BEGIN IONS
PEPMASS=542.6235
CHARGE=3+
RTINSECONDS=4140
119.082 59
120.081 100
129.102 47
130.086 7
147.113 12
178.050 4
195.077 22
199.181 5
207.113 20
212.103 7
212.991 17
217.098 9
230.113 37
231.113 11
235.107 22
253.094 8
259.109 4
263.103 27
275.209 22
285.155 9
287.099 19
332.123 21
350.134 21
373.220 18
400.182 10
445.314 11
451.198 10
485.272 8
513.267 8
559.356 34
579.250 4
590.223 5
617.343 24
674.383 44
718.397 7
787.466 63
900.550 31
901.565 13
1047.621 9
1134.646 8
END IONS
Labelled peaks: y(1) +K = 147.113 | y(2) +K = 275.209 | y(4) +GL = 445.314 | y(5) +N = 559.356 | y(6) +D = 674.383 | y(7) +L = 787.466 | y(8) +L = 900.550 | y(9) +F = 1047.621 | y(10) +S = 1134.646 | b(2) +TQ = 230.113 | y(1)-H2O = 129.102 | y(1)-NH3 = 130.086 | b(2)-H2O = 212.103 | internal-SF-CO = 207.113 | internal-SF-H2O = 217.098 | internal-SF = 235.107 | internal-FD = 263.103 | internal-NGL = 285.155 | internal-DNG = 287.099 | internal-FDS-H2O = 332.123 | internal-FDS = 350.134 | internal-LDNG = 400.182 | F immonium = 120.081
Sequence: TQFDSFLLDNGLKK
ID confidence: near certain
Modifications: none | Elemental formula: C74H116N18O23 | Calculated mass: 1624.8461 Da | Precursor error: +1.6 ppm | Share of listed intensity explained: 72% | Backbone bonds with an ion: 10 of 13 | Measured neutral mass: 1624.849 Da

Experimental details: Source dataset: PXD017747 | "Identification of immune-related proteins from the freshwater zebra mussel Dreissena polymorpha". Derived from Dreissena polymorpha. Digestion of the proteins employed trypsin. The peptides were measured on Q Exactive HF.